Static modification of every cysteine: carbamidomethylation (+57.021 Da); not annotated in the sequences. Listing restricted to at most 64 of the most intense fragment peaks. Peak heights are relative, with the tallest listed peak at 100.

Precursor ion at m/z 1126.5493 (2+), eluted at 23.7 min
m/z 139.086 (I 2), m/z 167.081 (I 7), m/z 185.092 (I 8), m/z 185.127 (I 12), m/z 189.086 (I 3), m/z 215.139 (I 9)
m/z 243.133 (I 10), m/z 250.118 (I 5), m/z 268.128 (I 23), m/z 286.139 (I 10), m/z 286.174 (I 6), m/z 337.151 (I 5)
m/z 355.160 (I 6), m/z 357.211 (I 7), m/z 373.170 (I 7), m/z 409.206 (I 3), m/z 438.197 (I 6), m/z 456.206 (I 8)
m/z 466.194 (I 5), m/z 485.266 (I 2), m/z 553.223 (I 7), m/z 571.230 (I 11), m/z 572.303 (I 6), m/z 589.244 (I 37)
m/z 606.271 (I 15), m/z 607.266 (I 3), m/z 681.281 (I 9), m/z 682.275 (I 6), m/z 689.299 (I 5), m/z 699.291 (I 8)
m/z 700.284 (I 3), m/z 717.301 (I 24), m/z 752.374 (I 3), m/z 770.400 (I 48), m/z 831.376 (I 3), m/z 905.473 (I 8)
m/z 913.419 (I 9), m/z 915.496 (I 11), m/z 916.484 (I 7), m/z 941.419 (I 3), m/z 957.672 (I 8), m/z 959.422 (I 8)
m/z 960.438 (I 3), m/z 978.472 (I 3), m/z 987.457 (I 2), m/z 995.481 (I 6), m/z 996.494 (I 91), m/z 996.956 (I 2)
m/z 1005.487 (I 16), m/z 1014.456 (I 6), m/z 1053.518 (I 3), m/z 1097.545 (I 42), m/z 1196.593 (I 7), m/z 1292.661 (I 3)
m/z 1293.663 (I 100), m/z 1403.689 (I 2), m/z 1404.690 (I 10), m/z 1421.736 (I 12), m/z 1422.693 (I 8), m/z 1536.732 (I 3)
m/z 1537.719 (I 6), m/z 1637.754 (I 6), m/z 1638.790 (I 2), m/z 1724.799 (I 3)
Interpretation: LEPSTSTDQPVTPEPTSQATR(+10)
Posterior probability: 99%
Molecular formula: C87[13C]6H152N22[15N]4O38; Monoisotopic mass: 2251.0844 Da; Explained intensity: 69%; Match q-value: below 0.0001; Protein match: Mediator of DNA damage checkpoint protein 1 (MDC1, Q14676); Measured neutral mass: 2251.084 Da
Assigned peaks: 185.127 is y1 | 286.174 is y2 | 357.211 is y3 | 485.266 is y4 | 572.303 is y5 | 770.400 is y7 | 996.494 is y9 | 1097.545 is y10 | 1196.593 is y11 | 1293.663 is y12 | 1421.736 is y13 | 1536.732 is y14 | 1724.799 is y16 | 1005.487 is y19²⁺ | 243.133 is b2 | 831.376 is b8 | 959.422 is b9 | 978.472 is y9-H2O | 1403.689 is y13-H2O | 1404.690 is y13-NH3 | 996.956 is y19-NH3²⁺ | 409.206 is b4-H2O | 941.419 is b9-H2O | 215.139 is a2 | 167.081 is internal PS-H2O | 185.092 is internal PS | 189.086 is internal ST | 268.128 is internal PST-H2O | 286.139 is internal PST | 373.170 is internal PSTS | 589.244 is internal PSTSTD

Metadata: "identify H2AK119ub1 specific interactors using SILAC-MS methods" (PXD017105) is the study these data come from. This one is from Homo sapiens. Sample details: strain: HEK293T; material: nuclear extract pull-down; extract: mononucleosome pull-down, in-gel digest; bait: H2AK119ub1 mononucleosome and unmodified H2A mononucleosome mixed. Digestion of the proteins employed trypsin. The peptide ions were fragmented by HCD; the mass spectrometer was Q Exactive.